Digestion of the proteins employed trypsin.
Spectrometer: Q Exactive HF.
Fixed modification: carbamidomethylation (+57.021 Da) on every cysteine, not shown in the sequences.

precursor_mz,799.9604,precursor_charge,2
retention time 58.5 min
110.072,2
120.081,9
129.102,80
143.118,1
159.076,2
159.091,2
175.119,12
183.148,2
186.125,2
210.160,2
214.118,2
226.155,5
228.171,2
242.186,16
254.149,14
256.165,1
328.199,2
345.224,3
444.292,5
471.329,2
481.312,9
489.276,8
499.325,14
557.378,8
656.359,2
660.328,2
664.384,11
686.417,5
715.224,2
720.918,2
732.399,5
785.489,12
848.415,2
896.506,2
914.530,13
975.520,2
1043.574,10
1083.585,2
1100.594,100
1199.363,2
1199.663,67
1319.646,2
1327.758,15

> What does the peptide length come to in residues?
15 amino acid residues.

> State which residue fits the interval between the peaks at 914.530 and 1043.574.
For a gap of 129.044, the match is glutamate (E), with residue mass 129.043.

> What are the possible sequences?
* GTIKVGEEVEIVGIR | 0.99

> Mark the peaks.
{"1100.594": "y10", "1199.663": "y11", "242.186": "IK internal", "1327.758": "y12", "254.149": "b3-H2O", "499.325": "b5", "914.530": "y8", "175.119": "y1", "785.489": "y7", "664.384": "y12++", "1043.574": "y9", "481.312": "b5-H2O", "557.378": "y5", "444.292": "y4", "686.417": "y6", "345.224": "y3", "471.329": "a5", "159.076": "b2", "720.918": "y13++", "328.199": "y3-NH3", "228.171": "KV internal", "656.359": "b13++"}

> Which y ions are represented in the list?
y1, y3, y4, y5, y6, y7, y8, y9, y10, y11, y12 and y13.

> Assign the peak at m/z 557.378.
The peak at m/z 557.378 is the ion y5, which here means the last 5 residues (IVGIR), charge 1+.

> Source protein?
Elongation factor Tu (tuf, N0BCE9, Hyphomicrobium denitrificans), residues 243 to 257.

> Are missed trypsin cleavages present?
The chain stayed uncut after K4, which makes 1.